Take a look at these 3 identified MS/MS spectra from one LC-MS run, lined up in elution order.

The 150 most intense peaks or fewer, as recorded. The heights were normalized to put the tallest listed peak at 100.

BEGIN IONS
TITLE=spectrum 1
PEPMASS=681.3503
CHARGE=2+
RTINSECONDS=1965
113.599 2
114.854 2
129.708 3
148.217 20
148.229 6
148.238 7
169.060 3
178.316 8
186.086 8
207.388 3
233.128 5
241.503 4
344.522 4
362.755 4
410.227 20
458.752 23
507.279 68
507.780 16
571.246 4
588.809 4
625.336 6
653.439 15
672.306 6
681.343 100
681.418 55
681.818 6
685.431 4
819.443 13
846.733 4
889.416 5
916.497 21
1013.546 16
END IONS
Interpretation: GQYPPPPPGAAGPR
Confidence: good, 90%
Modifications: none
Theoretical neutral mass: 1360.6888 Da
Error: -2.0 ppm
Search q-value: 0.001
Peak annotations: 169.060 -> b2-NH3+, 186.086 -> b2+, 410.227 -> y9++, 458.752 -> y10++, 507.279 -> y11++, 507.780 -> y11++ iso1, 588.809 -> y12++, 625.336 -> y7+, 819.443 -> y9+, 916.497 -> y10+, 1013.546 -> y11+

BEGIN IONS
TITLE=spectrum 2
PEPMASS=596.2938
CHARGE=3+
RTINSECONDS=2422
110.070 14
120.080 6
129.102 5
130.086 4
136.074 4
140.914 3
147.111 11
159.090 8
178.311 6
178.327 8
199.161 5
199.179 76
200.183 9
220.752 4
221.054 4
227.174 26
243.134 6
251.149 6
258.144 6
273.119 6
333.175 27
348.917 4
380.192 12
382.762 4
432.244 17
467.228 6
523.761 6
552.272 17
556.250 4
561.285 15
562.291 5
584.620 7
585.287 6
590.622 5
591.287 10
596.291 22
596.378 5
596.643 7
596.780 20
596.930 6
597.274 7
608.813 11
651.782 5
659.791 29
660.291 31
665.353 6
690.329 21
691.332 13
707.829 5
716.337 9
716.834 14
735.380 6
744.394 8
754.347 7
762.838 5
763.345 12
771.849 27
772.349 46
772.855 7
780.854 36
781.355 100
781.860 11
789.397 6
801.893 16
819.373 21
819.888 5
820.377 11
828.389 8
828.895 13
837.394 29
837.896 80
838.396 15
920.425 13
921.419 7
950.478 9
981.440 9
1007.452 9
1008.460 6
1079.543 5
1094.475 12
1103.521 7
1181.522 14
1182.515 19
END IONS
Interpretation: LLELHSSSTEEEVGQ(+0.98)K
Confidence: firm, 98%
Modifications: deamidation on Q15
Theoretical neutral mass: 1785.8632 Da
Error: -2.1 ppm
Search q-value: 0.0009
Protein: Small ribosomal subunit protein eS1 (RPS1, A0A0K3CND8)
Peak annotations: 110.070 -> immonium H, 129.102 -> y1-H2O+, 130.086 -> y1-NH3+, 147.111 -> y1+, 199.179 -> a2+, 200.183 -> a2+ iso1, 227.174 -> b2+, 243.134 -> int(LE), 251.149 -> int(LH), 258.144 -> y2-H2O+, 333.175 -> y3+, 380.192 -> int(ELH), 432.244 -> y4+, 561.285 -> y5+, 562.291 -> y5+ iso1, 590.622 -> precursor-NH3+++, 596.291 -> precursor+++, 659.791 -> y12++, 660.291 -> y12++ iso1, 690.329 -> y6+, 691.332 -> y6+ iso1, 716.337 -> y13++, 716.834 -> y13++ iso1, 771.849 -> y14-H2O++, 772.349 -> y14-NH3++, 772.855 -> y14-NH3++ iso1, 780.854 -> y14++, 819.373 -> y7+, 820.377 -> y7+ iso1, 828.389 -> y15-H2O++, 828.895 -> y15-H2O++ iso1, 837.394 -> y15++, 920.425 -> y8+, 1007.452 -> y9+, 1008.460 -> y9+ iso1, 1079.543 -> b10-H2O+, 1094.475 -> y10+, 1181.522 -> y11+

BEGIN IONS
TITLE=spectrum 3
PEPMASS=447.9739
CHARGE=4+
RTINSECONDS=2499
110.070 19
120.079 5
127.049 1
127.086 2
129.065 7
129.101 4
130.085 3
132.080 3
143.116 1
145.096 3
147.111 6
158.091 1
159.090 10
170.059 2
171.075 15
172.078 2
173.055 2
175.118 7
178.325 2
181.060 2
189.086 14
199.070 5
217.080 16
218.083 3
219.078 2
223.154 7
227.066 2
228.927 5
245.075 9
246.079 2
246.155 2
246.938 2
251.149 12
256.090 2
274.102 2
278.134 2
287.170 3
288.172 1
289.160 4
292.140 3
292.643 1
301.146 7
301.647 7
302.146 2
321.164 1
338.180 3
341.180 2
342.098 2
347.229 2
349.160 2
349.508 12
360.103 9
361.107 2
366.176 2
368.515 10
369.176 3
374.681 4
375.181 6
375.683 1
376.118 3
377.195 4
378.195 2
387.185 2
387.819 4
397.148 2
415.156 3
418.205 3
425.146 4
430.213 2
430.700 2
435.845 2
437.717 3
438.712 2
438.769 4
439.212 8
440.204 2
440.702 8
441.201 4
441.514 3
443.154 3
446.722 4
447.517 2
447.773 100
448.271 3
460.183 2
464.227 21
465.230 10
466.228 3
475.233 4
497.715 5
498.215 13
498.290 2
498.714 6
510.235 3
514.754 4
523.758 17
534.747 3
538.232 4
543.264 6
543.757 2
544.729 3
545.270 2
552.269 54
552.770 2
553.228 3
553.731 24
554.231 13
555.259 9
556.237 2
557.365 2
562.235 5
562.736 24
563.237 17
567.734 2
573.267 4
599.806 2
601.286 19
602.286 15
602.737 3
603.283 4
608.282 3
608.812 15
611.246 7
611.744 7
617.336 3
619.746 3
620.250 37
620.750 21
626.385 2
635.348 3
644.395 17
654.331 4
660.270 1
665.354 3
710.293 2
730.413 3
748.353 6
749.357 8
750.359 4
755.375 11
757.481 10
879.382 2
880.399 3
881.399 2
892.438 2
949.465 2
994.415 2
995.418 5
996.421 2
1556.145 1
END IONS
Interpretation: WN(+0.98)GTIIGPGHTVHENR
Confidence: good, 90%
Modifications: deamidation on N2
Theoretical neutral mass: 1787.8703 Da
Error: -2.1 ppm
Peak annotations: 110.070 -> immonium H, 158.091 -> y1-NH3+, 159.090 -> immonium W, 175.118 -> y1+, 256.090 -> int(N(+0.98)GT-H2O), 274.102 -> int(N(+0.98)GT), 278.134 -> y4++, 289.160 -> y2+, 292.140 -> int(PGH), 338.180 -> int(HTV), 349.160 -> int(GPGH), 349.508 -> y9+++, 366.176 -> int(VHE), 368.515 -> y10+++, 387.185 -> int(N(+0.98)GTI), 418.205 -> y3+, 437.717 -> y7-H2O++, 443.154 -> b4-NH3+, 460.183 -> b4+, 466.228 -> y8-H2O++, 475.233 -> y8++, 514.754 -> y9-H2O++, 523.758 -> y9++, 538.232 -> y4-NH3+, 543.264 -> y10-H2O++, 543.757 -> y10-NH3++, 545.270 -> a5+, 552.269 -> y10++, 552.770 -> y10++ iso1, 555.259 -> y4+, 556.237 -> b5-NH3+, 573.267 -> b5+, 599.806 -> y11-H2O++, 608.812 -> y11++, 654.331 -> y5+, 665.354 -> y12++, 755.375 -> y6+, 892.438 -> y7+, 949.465 -> y8+

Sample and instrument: The study's record names Yarrowia lipolytica and Rhodotorula toruloides. Conditions of this sample: strain: IFO0880; material: cells; method: label-free data-dependent acquisition, Orbitrap Fusion Lumos. Proteins were digested with trypsin. The technique used to fragment the peptides was HCD.